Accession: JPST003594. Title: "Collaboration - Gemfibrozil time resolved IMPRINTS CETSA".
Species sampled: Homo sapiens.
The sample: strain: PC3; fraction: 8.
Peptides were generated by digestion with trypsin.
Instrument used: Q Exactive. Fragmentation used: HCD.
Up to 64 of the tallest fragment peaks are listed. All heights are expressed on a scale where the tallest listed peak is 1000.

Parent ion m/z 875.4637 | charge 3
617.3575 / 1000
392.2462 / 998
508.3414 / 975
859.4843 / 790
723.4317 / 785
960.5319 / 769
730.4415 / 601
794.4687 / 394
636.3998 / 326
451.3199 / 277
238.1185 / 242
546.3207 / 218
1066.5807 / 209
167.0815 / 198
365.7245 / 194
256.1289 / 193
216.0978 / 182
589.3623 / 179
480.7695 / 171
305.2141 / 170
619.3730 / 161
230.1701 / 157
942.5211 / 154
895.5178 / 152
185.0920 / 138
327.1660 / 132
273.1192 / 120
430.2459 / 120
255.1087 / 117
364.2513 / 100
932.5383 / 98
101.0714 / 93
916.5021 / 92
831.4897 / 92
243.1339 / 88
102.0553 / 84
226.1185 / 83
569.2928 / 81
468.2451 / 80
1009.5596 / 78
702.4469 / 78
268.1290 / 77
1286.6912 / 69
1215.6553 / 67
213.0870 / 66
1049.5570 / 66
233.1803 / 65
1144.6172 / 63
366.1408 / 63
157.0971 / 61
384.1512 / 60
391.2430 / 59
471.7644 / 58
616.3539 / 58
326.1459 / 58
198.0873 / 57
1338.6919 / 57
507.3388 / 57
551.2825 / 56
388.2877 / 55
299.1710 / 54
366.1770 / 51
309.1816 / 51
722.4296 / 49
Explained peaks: y1+ +K(+304.21) = 451.3199, y2+ +G = 508.3414, y3+ +Q = 636.3998, y4+ +S = 723.4317, y5+ +A = 794.4687, y6+ +T = 895.5178, y7+ +N = 1009.5596, y8+ +G = 1066.5807, y11+ +GSQ = 1338.6919, b1+ +(+304.21)-S = 392.2462, b3+ +PG = 546.3207, b4+ +A = 617.3575, b5+ +L = 730.4415, b6+ +E = 859.4843, b7+ +T = 960.5319, b9+ +PS = 1144.6172, b10+ +A = 1215.6553, b11+ +A = 1286.6912, y3-NH3+ = 619.3730, y8-NH3+ = 1049.5570, b7-H2O+ = 942.5211, a1+ = 364.2513, a4+ = 589.3623, a5+ = 702.4469, a6+ = 831.4897, a7+ = 932.5383, int. PS-CO = 157.0971, int. PS-H2O = 167.0815, int. PS = 185.0920, int. SQ-H2O = 198.0873, int. SQ = 216.0978, int. PGA = 226.1185, int. PSA-H2O = 238.1185, int. LE = 243.1339, int. GSQ-H2O = 255.1087, int. PSA = 256.1289, int. GSQ = 273.1192, int. PSAA = 327.1660, int. PGALE = 468.2451, int. PGALET = 569.2928, imm(Q) = 101.0714, imm(E) = 102.0553, intact tag = 305.2141
Top candidate: (+304.21)-SPGALETPSAAGSQGNTASQGK(+304.21)
Conf.: 99%
Close rivals: none close
Molecular formula: C97[13C]14H184N28[15N]4O40
Calculated mass: 2623.3699 Da
Precursor mass error: -0.2 ppm
Bond coverage: 17 of 21
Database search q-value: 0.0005
Species: Homo sapiens
Stretches of unproven order: P2-G3, P8-S9, G12-Q14